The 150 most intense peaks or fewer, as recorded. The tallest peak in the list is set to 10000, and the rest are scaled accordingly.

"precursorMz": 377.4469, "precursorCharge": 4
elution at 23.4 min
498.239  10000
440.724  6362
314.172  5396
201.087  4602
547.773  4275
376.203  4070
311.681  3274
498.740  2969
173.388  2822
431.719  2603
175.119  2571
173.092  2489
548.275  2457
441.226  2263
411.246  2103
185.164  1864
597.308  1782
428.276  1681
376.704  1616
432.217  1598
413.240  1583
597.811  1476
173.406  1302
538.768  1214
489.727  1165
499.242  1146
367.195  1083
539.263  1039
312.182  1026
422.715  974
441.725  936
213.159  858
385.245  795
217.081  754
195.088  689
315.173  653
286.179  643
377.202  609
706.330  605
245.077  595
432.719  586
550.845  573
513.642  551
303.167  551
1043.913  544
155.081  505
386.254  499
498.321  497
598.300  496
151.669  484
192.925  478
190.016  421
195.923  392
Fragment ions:
175.119 → y1 +R
428.276 → y3 +PR
311.681 → y5++ +GH
440.724 → y7++ +EE
498.239 → y8++ +D
547.773 → y9++ +V
597.308 → y10++ +V
201.087 → b2 +AE
314.172 → b3 +L
413.240 → b4 +V
411.246 → y3-NH3
303.167 → y5-NH3++
367.195 → y6-H2O++
431.719 → y7-H2O++
489.727 → y8-NH3++
538.768 → y9-H2O++
539.263 → y9-NH3++
173.092 → a2
286.179 → a3
385.245 → a4
185.164 → internal LV-CO
195.088 → internal GH
213.159 → internal LV
217.081 → internal DE-CO
245.077 → internal DE
312.182 → y5++ M+1
315.173 → b3 M+1
432.217 → y7-H2O++ M+1
432.719 → y7-H2O++ M+2
441.226 → y7++ M+1
441.725 → y7++ M+2
498.740 → y8++ M+1
499.242 → y8++ M+2
548.275 → y9++ M+1
597.811 → y10++ M+1
Proposed peptides:
#1 AELVVDEEGHPRR - 99%
PTMs: none | Formula: C63H103N21O22 | Precursor mass error: -0.1 ppm | Explained intensity: 81% | Cleavages seen: 8 of 12 | Protein match: NADH-quinone oxidoreductase subunit I (nqo9, A0A0D8FXH4) | Species: Ferrimicrobium acidiphilum | Stretches of unproven order: A1-E2, G9-H10, P11-R12

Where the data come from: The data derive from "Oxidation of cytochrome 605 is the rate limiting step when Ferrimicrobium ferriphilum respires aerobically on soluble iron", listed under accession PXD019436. Organism: Ferrimicrobium acidiphilum DSM 19497. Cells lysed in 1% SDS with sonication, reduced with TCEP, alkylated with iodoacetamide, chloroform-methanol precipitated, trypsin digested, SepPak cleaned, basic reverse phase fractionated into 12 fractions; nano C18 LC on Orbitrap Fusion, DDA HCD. Conditions of this sample: run type: fraction series; strain: DSM 19497; material: cells; fraction: basic reverse phase fraction 02. The enzyme used for digestion was trypsin. Peptides were fragmented with HCD and the spectra were recorded on Orbitrap Fusion.